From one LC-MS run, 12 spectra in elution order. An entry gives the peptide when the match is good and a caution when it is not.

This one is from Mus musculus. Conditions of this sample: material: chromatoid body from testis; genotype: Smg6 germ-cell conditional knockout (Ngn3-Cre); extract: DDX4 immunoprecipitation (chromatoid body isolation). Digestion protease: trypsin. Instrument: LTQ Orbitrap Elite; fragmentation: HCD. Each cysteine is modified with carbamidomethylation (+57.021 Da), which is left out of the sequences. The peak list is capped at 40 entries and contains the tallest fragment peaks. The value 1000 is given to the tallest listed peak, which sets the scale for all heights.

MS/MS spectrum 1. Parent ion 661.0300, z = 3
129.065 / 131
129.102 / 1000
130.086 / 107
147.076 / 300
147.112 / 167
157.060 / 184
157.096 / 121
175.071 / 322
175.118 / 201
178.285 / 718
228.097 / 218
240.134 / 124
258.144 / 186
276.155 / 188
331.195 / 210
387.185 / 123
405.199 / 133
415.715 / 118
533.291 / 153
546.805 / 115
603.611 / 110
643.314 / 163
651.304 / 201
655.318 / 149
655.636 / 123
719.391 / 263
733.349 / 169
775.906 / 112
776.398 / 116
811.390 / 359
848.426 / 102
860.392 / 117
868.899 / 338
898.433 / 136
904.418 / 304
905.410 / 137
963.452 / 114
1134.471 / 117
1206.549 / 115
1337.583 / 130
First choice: none found

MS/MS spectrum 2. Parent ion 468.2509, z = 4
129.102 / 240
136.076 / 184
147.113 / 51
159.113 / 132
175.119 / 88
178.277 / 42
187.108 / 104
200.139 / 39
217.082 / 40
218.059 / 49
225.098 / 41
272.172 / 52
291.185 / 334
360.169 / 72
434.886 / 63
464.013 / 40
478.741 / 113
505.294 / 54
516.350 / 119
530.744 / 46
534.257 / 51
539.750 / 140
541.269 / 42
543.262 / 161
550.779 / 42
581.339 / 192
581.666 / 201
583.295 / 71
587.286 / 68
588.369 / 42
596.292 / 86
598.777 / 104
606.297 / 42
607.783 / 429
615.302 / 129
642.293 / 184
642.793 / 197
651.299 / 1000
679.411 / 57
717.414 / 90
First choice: HSTSKPSHTDIYGLAKK, probability 0.90
Fragment annotation:
129.102 / 240 "y1-H2O"
136.076 / 184 "imm. Y"
147.113 / 51 "y1"
159.113 / 132 "?"
175.119 / 88 "?"
178.277 / 42 "?"
187.108 / 104 "?"
200.139 / 39 "?"
217.082 / 40 "?"
218.059 / 49 "?"
225.098 / 41 "b2"
272.172 / 52 "?"
291.185 / 334 "?"
360.169 / 72 "b10^3"
434.886 / 63 "?"
464.013 / 40 "?"
478.741 / 113 "?"
505.294 / 54 "?"
516.350 / 119 "y5"
530.744 / 46 "b10-H2O^2"
534.257 / 51 "?"
539.750 / 140 "b10^2"
541.269 / 42 "b5"
543.262 / 161 "?"
550.779 / 42 "?"
581.339 / 192 "?"
581.666 / 201 "?"
583.295 / 71 "?"
587.286 / 68 "b11-H2O^2"
588.369 / 42 "?"
596.292 / 86 "b11^2"
598.777 / 104 "?"
606.297 / 42 "?"
607.783 / 429 "?"
615.302 / 129 "?"
642.293 / 184 "?"
642.793 / 197 "?"
651.299 / 1000 "?"
679.411 / 57 "y6"
717.414 / 90 "?"

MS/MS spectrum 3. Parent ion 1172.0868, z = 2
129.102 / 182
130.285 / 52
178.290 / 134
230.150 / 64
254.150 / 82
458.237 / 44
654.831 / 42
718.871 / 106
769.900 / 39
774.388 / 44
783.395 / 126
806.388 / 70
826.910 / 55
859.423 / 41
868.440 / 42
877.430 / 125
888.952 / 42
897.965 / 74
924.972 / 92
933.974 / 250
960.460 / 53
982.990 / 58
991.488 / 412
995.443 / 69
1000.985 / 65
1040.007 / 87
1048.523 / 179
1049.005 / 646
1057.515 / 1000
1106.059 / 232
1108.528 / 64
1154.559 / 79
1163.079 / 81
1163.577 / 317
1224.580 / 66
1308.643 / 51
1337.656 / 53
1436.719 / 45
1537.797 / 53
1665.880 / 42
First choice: TKPPGEEREAEISLKESTLDN, probability 0.90
Fragment annotation:
129.102 / 182 "?"
130.285 / 52 "?"
178.290 / 134 "?"
230.150 / 64 "b2"
254.150 / 82 "?"
458.237 / 44 "?"
654.831 / 42 "?"
718.871 / 106 "?"
769.900 / 39 "?"
774.388 / 44 "?"
783.395 / 126 "?"
806.388 / 70 "y7"
826.910 / 55 "?"
859.423 / 41 "?"
868.440 / 42 "?"
877.430 / 125 "?"
888.952 / 42 "b16-H2O^2"
897.965 / 74 "b16^2"
924.972 / 92 "?"
933.974 / 250 "?"
960.460 / 53 "y17^2"
982.990 / 58 "b18-H2O^2"
991.488 / 412 "?"
995.443 / 69 "?"
1000.985 / 65 "?"
1040.007 / 87 "?"
1048.523 / 179 "?"
1049.005 / 646 "y19-NH3^2"
1057.515 / 1000 "y19^2"
1106.059 / 232 "b20^2"
1108.528 / 64 "?"
1154.559 / 79 "?"
1163.079 / 81 "precursor-H2O^2"
1163.577 / 317 "precursor-NH3^2"
1224.580 / 66 "b11"
1308.643 / 51 "?"
1337.656 / 53 "b12"
1436.719 / 45 "?"
1537.797 / 53 "b14"
1665.880 / 42 "b15"

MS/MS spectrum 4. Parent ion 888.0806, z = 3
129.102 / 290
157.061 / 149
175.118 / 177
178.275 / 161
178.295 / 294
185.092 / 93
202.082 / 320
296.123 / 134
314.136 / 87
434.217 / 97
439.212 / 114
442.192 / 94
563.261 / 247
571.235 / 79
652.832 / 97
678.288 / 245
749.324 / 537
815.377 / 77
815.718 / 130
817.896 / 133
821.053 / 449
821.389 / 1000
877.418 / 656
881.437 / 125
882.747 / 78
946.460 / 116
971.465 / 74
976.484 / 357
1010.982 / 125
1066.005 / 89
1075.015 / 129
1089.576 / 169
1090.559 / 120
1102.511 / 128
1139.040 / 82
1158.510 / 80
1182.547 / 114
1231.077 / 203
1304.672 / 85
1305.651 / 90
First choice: SNPSEQEEKEAESQLVKADEMQR, probability 0.99
Fragment annotation:
129.102 / 290 "?"
157.061 / 149 "?"
175.118 / 177 "y1"
178.275 / 161 "?"
178.295 / 294 "?"
185.092 / 93 "internal-PS"
202.082 / 320 "b2"
296.123 / 134 "internal-PSE-H2O"
314.136 / 87 "internal-PSE"
434.217 / 97 "y3"
439.212 / 114 "y7^2"
442.192 / 94 "internal-PSEQ"
563.261 / 247 "y4"
571.235 / 79 "b10-NH3^2"
652.832 / 97 "y11^2"
678.288 / 245 "y5"
749.324 / 537 "y6"
815.377 / 77 "?"
815.718 / 130 "?"
817.896 / 133 "?"
821.053 / 449 "y21^3"
821.389 / 1000 "y21^3+i"
877.418 / 656 "y7"
881.437 / 125 "y15^2"
882.747 / 78 "?"
946.460 / 116 "?"
971.465 / 74 "?"
976.484 / 357 "y8"
1010.982 / 125 "?"
1066.005 / 89 "y18-NH3^2"
1075.015 / 129 "?"
1089.576 / 169 "y9"
1090.559 / 120 "?"
1102.511 / 128 "?"
1139.040 / 82 "y19^2"
1158.510 / 80 "?"
1182.547 / 114 "y20^2"
1231.077 / 203 "y21^2"
1304.672 / 85 "y11"
1305.651 / 90 "?"

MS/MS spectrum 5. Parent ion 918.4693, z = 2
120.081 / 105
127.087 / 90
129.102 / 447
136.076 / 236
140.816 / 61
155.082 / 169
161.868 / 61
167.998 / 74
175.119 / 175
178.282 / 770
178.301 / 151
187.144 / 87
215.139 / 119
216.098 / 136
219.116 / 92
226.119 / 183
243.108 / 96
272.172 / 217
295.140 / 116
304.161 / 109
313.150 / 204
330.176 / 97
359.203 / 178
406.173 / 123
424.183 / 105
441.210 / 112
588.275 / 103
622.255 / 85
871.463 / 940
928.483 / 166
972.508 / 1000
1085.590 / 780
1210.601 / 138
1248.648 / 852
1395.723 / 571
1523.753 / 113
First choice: GPASQFYITPNTSLSPR, probability 0.99
Fragment annotation:
120.081 / 105 "imm. F"
127.087 / 90 "a2"
129.102 / 447 "?"
136.076 / 236 "imm. Y"
140.816 / 61 "?"
155.082 / 169 "b2"
161.868 / 61 "?"
167.998 / 74 "?"
175.119 / 175 "y1"
178.282 / 770 "?"
178.301 / 151 "?"
187.144 / 87 "internal-IT-CO"
215.139 / 119 "internal-IT"
216.098 / 136 "internal-SQ"
219.116 / 92 "?"
226.119 / 183 "b3"
243.108 / 96 "?"
272.172 / 217 "y2"
295.140 / 116 "b4-H2O"
304.161 / 109 "?"
313.150 / 204 "b4"
330.176 / 97 "?"
359.203 / 178 "y3"
406.173 / 123 "?"
424.183 / 105 "b5-NH3"
441.210 / 112 "b5"
588.275 / 103 "b6"
622.255 / 85 "?"
871.463 / 940 "y8"
928.483 / 166 "?"
972.508 / 1000 "y9"
1085.590 / 780 "y10"
1210.601 / 138 "?"
1248.648 / 852 "y11"
1395.723 / 571 "y12"
1523.753 / 113 "?"

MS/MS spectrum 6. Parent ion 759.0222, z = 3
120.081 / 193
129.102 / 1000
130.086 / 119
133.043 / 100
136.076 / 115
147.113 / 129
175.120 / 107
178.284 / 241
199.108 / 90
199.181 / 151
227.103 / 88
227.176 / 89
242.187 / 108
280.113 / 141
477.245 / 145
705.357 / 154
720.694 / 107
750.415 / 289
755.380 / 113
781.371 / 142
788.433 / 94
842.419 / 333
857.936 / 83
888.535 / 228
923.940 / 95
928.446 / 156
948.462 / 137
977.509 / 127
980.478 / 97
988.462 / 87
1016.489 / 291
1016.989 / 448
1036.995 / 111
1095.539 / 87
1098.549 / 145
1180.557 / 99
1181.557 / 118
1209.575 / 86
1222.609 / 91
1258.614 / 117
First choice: TTPEYVFHCQSAVMSATFAK, probability 0.90
Fragment annotation:
120.081 / 193 "imm. F"
129.102 / 1000 "y1-H2O"
130.086 / 119 "y1-NH3"
133.043 / 100 "imm. C(cam)"
136.076 / 115 "imm. Y"
147.113 / 129 "y1"
175.120 / 107 "?"
178.284 / 241 "?"
199.108 / 90 "?"
199.181 / 151 "?"
227.103 / 88 "?"
227.176 / 89 "?"
242.187 / 108 "?"
280.113 / 141 "?"
477.245 / 145 "?"
705.357 / 154 "?"
720.694 / 107 "?"
750.415 / 289 "?"
755.380 / 113 "y7"
781.371 / 142 "?"
788.433 / 94 "?"
842.419 / 333 "y15^2"
857.936 / 83 "?"
888.535 / 228 "?"
923.940 / 95 "y16^2"
928.446 / 156 "?"
948.462 / 137 "?"
977.509 / 127 "?"
980.478 / 97 "?"
988.462 / 87 "y17^2"
1016.489 / 291 "?"
1016.989 / 448 "?"
1036.995 / 111 "y18^2"
1095.539 / 87 "?"
1098.549 / 145 "?"
1180.557 / 99 "?"
1181.557 / 118 "?"
1209.575 / 86 "?"
1222.609 / 91 "?"
1258.614 / 117 "?"

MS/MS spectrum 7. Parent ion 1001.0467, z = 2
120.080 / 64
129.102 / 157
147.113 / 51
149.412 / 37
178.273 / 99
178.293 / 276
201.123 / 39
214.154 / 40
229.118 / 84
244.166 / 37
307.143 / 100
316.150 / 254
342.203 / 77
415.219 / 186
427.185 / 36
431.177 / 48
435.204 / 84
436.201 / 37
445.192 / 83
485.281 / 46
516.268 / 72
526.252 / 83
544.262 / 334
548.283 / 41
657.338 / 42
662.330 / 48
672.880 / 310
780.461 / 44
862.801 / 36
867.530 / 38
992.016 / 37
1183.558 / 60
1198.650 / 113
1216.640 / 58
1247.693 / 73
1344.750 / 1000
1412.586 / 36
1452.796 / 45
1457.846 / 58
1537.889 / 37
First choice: SDIVEIPPELQFSSIAKK, probability 0.90
Fragment annotation:
120.080 / 64 "imm. F"
129.102 / 157 "y1-H2O"
147.113 / 51 "y1"
149.412 / 37 "?"
178.273 / 99 "?"
178.293 / 276 "?"
201.123 / 39 "internal-SI"
214.154 / 40 "?"
229.118 / 84 "internal-DI"
244.166 / 37 "?"
307.143 / 100 "?"
316.150 / 254 "b3"
342.203 / 77 "internal-IVE"
415.219 / 186 "b4"
427.185 / 36 "?"
431.177 / 48 "?"
435.204 / 84 "?"
436.201 / 37 "?"
445.192 / 83 "?"
485.281 / 46 "?"
516.268 / 72 "a5"
526.252 / 83 "b5-H2O"
544.262 / 334 "b5"
548.283 / 41 "?"
657.338 / 42 "?"
662.330 / 48 "?"
672.880 / 310 "y12^2"
780.461 / 44 "y7"
862.801 / 36 "?"
867.530 / 38 "?"
992.016 / 37 "?"
1183.558 / 60 "?"
1198.650 / 113 "?"
1216.640 / 58 "?"
1247.693 / 73 "y11"
1344.750 / 1000 "y12"
1412.586 / 36 "?"
1452.796 / 45 "?"
1457.846 / 58 "y13"
1537.889 / 37 "?"

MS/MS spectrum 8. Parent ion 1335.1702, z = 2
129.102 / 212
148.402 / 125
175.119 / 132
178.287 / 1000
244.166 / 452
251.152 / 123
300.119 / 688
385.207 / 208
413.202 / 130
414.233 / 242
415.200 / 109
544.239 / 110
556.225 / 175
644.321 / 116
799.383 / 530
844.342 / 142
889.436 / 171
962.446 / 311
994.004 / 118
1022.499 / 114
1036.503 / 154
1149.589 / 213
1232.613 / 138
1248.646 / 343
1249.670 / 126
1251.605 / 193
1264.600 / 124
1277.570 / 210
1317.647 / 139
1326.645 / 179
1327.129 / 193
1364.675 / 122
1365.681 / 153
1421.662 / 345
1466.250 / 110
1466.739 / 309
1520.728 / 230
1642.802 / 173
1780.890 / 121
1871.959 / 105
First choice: LGKDPNTYFIVGTAMVYPEEAEPK, probability 0.90
Fragment annotation:
129.102 / 212 "y1-H2O"
148.402 / 125 "?"
175.119 / 132 "?"
178.287 / 1000 "?"
244.166 / 452 "y2"
251.152 / 123 "?"
300.119 / 688 "?"
385.207 / 208 "?"
413.202 / 130 "?"
414.233 / 242 "b4"
415.200 / 109 "?"
544.239 / 110 "?"
556.225 / 175 "internal-PEEAE"
644.321 / 116 "?"
799.383 / 530 "y7"
844.342 / 142 "?"
889.436 / 171 "b8"
962.446 / 311 "y8"
994.004 / 118 "?"
1022.499 / 114 "?"
1036.503 / 154 "b9"
1149.589 / 213 "b10"
1232.613 / 138 "?"
1248.646 / 343 "b11"
1249.670 / 126 "?"
1251.605 / 193 "?"
1264.600 / 124 "?"
1277.570 / 210 "?"
1317.647 / 139 "?"
1326.645 / 179 "precursor-NH3^2"
1327.129 / 193 "?"
1364.675 / 122 "?"
1365.681 / 153 "?"
1421.662 / 345 "y13"
1466.250 / 110 "?"
1466.739 / 309 "?"
1520.728 / 230 "y14"
1642.802 / 173 "?"
1780.890 / 121 "y16"
1871.959 / 105 "?"

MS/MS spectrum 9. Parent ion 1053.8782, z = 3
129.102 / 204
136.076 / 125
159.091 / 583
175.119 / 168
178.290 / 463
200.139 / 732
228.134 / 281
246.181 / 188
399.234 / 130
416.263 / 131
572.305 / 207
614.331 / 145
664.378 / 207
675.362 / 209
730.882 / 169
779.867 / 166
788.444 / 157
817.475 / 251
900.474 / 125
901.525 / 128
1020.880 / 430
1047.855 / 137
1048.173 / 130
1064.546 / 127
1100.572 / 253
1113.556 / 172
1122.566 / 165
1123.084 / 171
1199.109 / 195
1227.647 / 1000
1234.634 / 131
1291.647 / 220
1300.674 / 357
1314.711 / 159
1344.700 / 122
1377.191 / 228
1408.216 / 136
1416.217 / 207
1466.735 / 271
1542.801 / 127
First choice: NITGSSPVADFSAIKELDTLNNEIVDLQR, probability 0.90
Fragment annotation:
129.102 / 204 "?"
136.076 / 125 "?"
159.091 / 583 "?"
175.119 / 168 "y1"
178.290 / 463 "?"
200.139 / 732 "a2"
228.134 / 281 "b2"
246.181 / 188 "?"
399.234 / 130 "y3-NH3"
416.263 / 131 "y3"
572.305 / 207 "?"
614.331 / 145 "?"
664.378 / 207 "?"
675.362 / 209 "?"
730.882 / 169 "?"
779.867 / 166 "?"
788.444 / 157 "?"
817.475 / 251 "?"
900.474 / 125 "y15^2"
901.525 / 128 "?"
1020.880 / 430 "?"
1047.855 / 137 "precursor-H2O^3"
1048.173 / 130 "?"
1064.546 / 127 "?"
1100.572 / 253 "y9"
1113.556 / 172 "?"
1122.566 / 165 "?"
1123.084 / 171 "?"
1199.109 / 195 "?"
1227.647 / 1000 "?"
1234.634 / 131 "?"
1291.647 / 220 "?"
1300.674 / 357 "y23^2"
1314.711 / 159 "y11"
1344.700 / 122 "?"
1377.191 / 228 "?"
1408.216 / 136 "?"
1416.217 / 207 "y26^2"
1466.735 / 271 "y27^2"
1542.801 / 127 "y13"
Likely interfering peptide: GYWGLDASAQTTSHELTIPNDLIGCIIGR (3+), giving 675.36 (y6); 788.44 (y7); 901.53 (y8); 1227.65 (y11)

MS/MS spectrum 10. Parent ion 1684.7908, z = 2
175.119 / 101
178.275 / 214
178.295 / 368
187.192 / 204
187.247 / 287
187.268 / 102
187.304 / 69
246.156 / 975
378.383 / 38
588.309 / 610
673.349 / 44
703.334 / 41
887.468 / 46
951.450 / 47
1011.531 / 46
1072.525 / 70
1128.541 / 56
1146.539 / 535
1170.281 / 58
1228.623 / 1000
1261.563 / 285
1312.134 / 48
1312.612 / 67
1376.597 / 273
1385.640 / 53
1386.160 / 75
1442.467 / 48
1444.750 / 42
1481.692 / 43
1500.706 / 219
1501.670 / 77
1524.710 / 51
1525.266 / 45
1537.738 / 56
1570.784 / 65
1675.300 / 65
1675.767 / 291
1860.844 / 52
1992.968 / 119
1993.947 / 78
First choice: VGPDTERIYDDDFFQNLDGVANALDNIDAR, probability 0.90
Fragment annotation:
175.119 / 101 "y1"
178.275 / 214 "?"
178.295 / 368 "?"
187.192 / 204 "?"
187.247 / 287 "?"
187.268 / 102 "?"
187.304 / 69 "?"
246.156 / 975 "y2"
378.383 / 38 "?"
588.309 / 610 "y5"
673.349 / 44 "?"
703.334 / 41 "y6"
887.468 / 46 "y8"
951.450 / 47 "?"
1011.531 / 46 "?"
1072.525 / 70 "y10"
1128.541 / 56 "b10-H2O"
1146.539 / 535 "b10"
1170.281 / 58 "?"
1228.623 / 1000 "y12"
1261.563 / 285 "b11"
1312.134 / 48 "?"
1312.612 / 67 "?"
1376.597 / 273 "b12"
1385.640 / 53 "y24^2"
1386.160 / 75 "?"
1442.467 / 48 "?"
1444.750 / 42 "?"
1481.692 / 43 "?"
1500.706 / 219 "y26^2"
1501.670 / 77 "?"
1524.710 / 51 "?"
1525.266 / 45 "?"
1537.738 / 56 "?"
1570.784 / 65 "y15"
1675.300 / 65 "?"
1675.767 / 291 "precursor-H2O^2"
1860.844 / 52 "?"
1992.968 / 119 "y18"
1993.947 / 78 "?"

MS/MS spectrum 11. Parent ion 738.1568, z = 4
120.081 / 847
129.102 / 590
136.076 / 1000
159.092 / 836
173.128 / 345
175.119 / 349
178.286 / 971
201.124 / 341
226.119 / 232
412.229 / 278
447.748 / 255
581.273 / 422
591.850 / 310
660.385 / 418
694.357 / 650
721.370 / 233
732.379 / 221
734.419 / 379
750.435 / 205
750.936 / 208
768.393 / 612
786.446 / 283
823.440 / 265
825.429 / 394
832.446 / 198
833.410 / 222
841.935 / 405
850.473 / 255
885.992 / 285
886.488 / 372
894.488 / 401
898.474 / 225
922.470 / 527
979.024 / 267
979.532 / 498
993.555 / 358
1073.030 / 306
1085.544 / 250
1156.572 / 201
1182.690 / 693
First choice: GHAAPILYAVWAEAGFLPEAELLNLRK, probability 0.90
Fragment annotation:
120.081 / 847 "imm. F"
129.102 / 590 "y1-H2O"
136.076 / 1000 "imm. Y"
159.092 / 836 "imm. W"
173.128 / 345 "?"
175.119 / 349 "?"
178.286 / 971 "?"
201.124 / 341 "?"
226.119 / 232 "?"
412.229 / 278 "b8^2"
447.748 / 255 "b9^2"
581.273 / 422 "?"
591.850 / 310 "y10^2"
660.385 / 418 "b7"
694.357 / 650 "?"
721.370 / 233 "?"
732.379 / 221 "?"
734.419 / 379 "?"
750.435 / 205 "y13^2"
750.936 / 208 "y13^2+i"
768.393 / 612 "?"
786.446 / 283 "?"
823.440 / 265 "b8"
825.429 / 394 "?"
832.446 / 198 "?"
833.410 / 222 "?"
841.935 / 405 "?"
850.473 / 255 "y15^2"
885.992 / 285 "y16^2"
886.488 / 372 "y16^2+i"
894.488 / 401 "b9"
898.474 / 225 "?"
922.470 / 527 "?"
979.024 / 267 "y17^2"
979.532 / 498 "y17^2+i"
993.555 / 358 "b10"
1073.030 / 306 "?"
1085.544 / 250 "?"
1156.572 / 201 "?"
1182.690 / 693 "y10"

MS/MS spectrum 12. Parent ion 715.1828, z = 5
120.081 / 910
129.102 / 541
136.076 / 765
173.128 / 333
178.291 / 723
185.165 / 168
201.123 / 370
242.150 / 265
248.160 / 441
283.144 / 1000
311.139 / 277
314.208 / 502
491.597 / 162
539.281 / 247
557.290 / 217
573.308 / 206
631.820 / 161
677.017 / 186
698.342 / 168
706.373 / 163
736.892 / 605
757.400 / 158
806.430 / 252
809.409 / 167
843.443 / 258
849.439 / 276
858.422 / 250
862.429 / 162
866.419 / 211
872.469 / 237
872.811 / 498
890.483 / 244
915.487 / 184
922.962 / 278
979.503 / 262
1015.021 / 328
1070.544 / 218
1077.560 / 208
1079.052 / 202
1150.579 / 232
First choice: SLLVPSDFLSVHLSWLSAFPLGQPFSLHHPSR, probability 0.60; alternatively something unlisted, probability 0.40
Fragment annotation:
120.081 / 910 "imm. F"
129.102 / 541 "?"
136.076 / 765 "?"
173.128 / 333 "a2"
178.291 / 723 "?"
185.165 / 168 "?"
201.123 / 370 "b2"
242.150 / 265 "?"
248.160 / 441 "?"
283.144 / 1000 "?"
311.139 / 277 "?"
314.208 / 502 "b3"
491.597 / 162 "y13^3"
539.281 / 247 "y9^2"
557.290 / 217 "?"
573.308 / 206 "?"
631.820 / 161 "y11^2"
677.017 / 186 "?"
698.342 / 168 "?"
706.373 / 163 "?"
736.892 / 605 "y13^2"
757.400 / 158 "?"
806.430 / 252 "?"
809.409 / 167 "?"
843.443 / 258 "?"
849.439 / 276 "?"
858.422 / 250 "?"
862.429 / 162 "?"
866.419 / 211 "?"
872.469 / 237 "?"
872.811 / 498 "?"
890.483 / 244 "?"
915.487 / 184 "?"
922.962 / 278 "?"
979.503 / 262 "?"
1015.021 / 328 "?"
1070.544 / 218 "?"
1077.560 / 208 "y9"
1079.052 / 202 "?"
1150.579 / 232 "?"